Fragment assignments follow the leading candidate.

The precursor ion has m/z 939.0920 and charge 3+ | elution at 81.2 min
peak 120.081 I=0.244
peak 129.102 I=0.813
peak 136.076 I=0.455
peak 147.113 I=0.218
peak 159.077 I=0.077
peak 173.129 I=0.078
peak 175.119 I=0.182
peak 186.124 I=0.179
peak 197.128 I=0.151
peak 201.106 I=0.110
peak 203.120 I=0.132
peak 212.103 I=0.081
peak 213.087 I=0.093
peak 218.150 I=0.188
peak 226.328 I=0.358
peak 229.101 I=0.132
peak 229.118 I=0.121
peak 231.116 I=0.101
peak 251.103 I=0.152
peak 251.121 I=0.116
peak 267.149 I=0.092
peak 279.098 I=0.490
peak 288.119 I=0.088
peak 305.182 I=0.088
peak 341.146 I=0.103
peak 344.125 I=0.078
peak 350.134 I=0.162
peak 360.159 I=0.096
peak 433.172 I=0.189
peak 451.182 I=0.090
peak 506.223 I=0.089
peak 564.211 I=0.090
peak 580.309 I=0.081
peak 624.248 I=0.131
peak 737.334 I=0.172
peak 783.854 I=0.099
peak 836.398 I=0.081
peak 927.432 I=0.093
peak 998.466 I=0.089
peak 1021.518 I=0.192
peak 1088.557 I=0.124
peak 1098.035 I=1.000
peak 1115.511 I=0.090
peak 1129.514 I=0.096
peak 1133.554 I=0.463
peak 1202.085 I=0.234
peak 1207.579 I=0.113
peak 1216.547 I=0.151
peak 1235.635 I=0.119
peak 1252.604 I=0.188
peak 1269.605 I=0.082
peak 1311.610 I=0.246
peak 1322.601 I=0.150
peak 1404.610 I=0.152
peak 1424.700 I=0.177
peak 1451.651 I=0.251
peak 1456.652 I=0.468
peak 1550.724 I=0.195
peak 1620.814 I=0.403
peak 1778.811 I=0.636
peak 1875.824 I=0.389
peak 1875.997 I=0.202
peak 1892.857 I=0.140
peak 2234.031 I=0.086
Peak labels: y1 at 147.113, y2 at 218.150, y5 at 624.248, y6 at 737.334, y7 at 836.398, y9 at 1021.518, y11 at 1207.579, y12 at 1322.601, y13 at 1451.651, y14 at 1550.724, y16 at 1778.811, y17 at 1892.857, y20 at 2234.031, b2 at 279.098, b3 at 350.134, b4 at 451.182, y1-H2O at 129.102, y17-NH3 at 1875.824, b4-H2O at 433.172, b5-H2O at 564.211, a2 at 251.103, internal DAT at 288.119, internal MVE at 360.159, imm Y at 136.076
Candidate: YDATMVEINPMVEDADGKVLC[+57.0215]MDAK
Chance of being right: 99%
Calculated mass: 2814.2584 Da
Precursor mass error: -1.5 ppm
Bonds covered: 16 of 24
From protein: Succinate--CoA ligase [ADP-forming] subunit beta, mitochondrial (Sucla2, F1LM47)
Protein's organism: Rattus norvegicus
Order not fixed by the main ion series: Y1-D2, V6-I8, P10-M11, A15-D16, G17-K18, C21-D23

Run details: In terms of species, the sample is from Rattus norvegicus. Peptides were produced with trypsin as the protease. Measurements were performed with Orbitrap Exploris 480 as the instrument.